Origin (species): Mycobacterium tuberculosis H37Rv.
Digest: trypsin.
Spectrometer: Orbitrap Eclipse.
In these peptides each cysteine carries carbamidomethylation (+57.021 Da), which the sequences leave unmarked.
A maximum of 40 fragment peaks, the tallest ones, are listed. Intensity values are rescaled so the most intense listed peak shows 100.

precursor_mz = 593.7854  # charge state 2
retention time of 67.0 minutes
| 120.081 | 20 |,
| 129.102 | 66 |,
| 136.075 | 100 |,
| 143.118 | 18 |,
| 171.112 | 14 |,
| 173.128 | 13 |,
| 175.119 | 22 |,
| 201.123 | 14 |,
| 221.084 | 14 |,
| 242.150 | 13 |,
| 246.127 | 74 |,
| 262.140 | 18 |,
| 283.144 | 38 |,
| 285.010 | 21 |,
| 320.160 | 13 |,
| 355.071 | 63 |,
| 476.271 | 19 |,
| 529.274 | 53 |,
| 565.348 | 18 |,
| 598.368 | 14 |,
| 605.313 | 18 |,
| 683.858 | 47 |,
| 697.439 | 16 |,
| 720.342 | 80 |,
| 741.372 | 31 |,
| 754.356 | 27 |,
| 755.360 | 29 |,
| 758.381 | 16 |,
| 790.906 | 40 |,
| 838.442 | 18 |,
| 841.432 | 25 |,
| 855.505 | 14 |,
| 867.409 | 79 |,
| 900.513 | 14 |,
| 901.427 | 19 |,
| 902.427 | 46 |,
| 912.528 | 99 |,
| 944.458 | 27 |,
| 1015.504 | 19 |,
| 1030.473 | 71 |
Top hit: GVYFDETIDK
Assignment confidence: 0.99
PTMs: none | Error: +0.7 ppm | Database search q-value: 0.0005 | From protein: DNA-directed RNA polymerase subunit beta (rpoB, P9WGY9) | Protein positions: 184-193 | Order taken from the database: G1-V2, T7-I8, D9-K10
Fragment ions: y2 (262.14), y4 (476.27), y5 (605.31), y6 (720.34), y7 (867.41), y8 (1030.47), b3 (320.16), a2 (129.10), F immonium (120.08), Y immonium (136.08)